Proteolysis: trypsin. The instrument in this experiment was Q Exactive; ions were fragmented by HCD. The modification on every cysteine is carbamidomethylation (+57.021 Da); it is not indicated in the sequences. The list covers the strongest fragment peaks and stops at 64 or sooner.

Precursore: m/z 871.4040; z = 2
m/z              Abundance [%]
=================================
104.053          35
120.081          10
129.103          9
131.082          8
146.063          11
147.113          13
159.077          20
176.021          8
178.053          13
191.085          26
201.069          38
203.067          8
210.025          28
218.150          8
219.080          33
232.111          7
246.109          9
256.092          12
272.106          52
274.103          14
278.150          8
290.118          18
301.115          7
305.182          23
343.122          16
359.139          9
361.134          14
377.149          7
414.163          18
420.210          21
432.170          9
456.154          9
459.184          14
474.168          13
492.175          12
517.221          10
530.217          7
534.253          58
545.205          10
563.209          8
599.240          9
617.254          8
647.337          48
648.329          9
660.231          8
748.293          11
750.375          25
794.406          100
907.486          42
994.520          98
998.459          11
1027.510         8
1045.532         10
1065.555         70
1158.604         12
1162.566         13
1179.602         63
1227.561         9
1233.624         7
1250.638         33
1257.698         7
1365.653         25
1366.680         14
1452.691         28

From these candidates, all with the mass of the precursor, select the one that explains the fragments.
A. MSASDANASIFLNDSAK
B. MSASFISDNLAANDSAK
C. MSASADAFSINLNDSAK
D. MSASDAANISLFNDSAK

A, peptide MSASDANASIFLNDSAK.

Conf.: confident, 99%
Marked peaks: 147.113 y1 +K | 218.150 y2 +A | 305.182 y3 +S | 420.210 y4 +D | 534.253 y5 +N | 647.337 y6 +L | 794.406 y7 +F | 907.486 y8 +I | 994.520 y9 +S | 1065.555 y10 +A | 1179.602 y11 +N | 1250.638 y12 +A | 1365.653 y13 +D | 1452.691 y14 +S | 219.080 b2 +MS | 290.118 b3 +A | 377.149 b4 +S | 492.175 b5 +D | 563.209 b6 +A | 748.293 b8 +NA | 129.103 y1-H2O | 517.221 y5-NH3 | 1162.566 y11-NH3 | 1233.624 y12-NH3 | 201.069 b2-H2O | 272.106 b3-H2O | 359.139 b4-H2O | 474.168 b5-H2O | 545.205 b6-H2O | 660.231 b7-NH3 | 191.085 a2 | 131.082 internal SA-CO | 159.077 internal SA | 203.067 internal SD | 246.109 internal SAS | 256.092 internal ASD-H2O | 274.103 internal ASD | 301.115 internal DAN | 361.134 internal SASD | 104.053 imm. M | 120.081 imm. F
Further peaks fit a co-eluting peptide: RYTEVTPPTLVQTQCEGGSTLFK, 3+, precursor 871.44. Ions: 750.375 b6 | 998.459 y9 | 1045.532 b9 | 1227.561 y11